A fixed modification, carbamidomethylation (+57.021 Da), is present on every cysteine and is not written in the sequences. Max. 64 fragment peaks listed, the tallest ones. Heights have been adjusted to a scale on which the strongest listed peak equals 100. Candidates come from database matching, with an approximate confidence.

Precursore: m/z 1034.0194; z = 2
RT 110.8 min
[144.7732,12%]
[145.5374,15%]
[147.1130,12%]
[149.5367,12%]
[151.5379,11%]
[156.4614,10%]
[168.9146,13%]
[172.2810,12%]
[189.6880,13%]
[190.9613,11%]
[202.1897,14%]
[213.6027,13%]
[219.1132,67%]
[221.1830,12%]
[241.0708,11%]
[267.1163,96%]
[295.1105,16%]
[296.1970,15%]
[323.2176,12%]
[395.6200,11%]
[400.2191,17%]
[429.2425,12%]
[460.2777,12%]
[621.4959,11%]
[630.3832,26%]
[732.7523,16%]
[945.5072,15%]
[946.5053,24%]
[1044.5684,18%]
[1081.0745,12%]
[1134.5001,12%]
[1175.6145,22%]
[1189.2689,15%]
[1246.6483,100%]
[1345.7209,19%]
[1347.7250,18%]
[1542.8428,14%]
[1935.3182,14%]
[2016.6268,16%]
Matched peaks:
147.11,y1
460.28,y4
630.38,y6
945.51,y8
1044.57,y9
1175.61,y10
1246.65,y11
1345.72,y12
295.11,b2
267.12,a2
296.20,int PVV
Best match: YMSSGPVVAMVWEGLDVVK - almost certain
Modifications: none; Mass error: +1.2 ppm; Intensity explained: 45%; Cleavages seen: 9 of 18; Neutral mass: 2066.024 Da

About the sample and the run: Proteolysis was carried out with trypsin. Acquired on Q Exactive.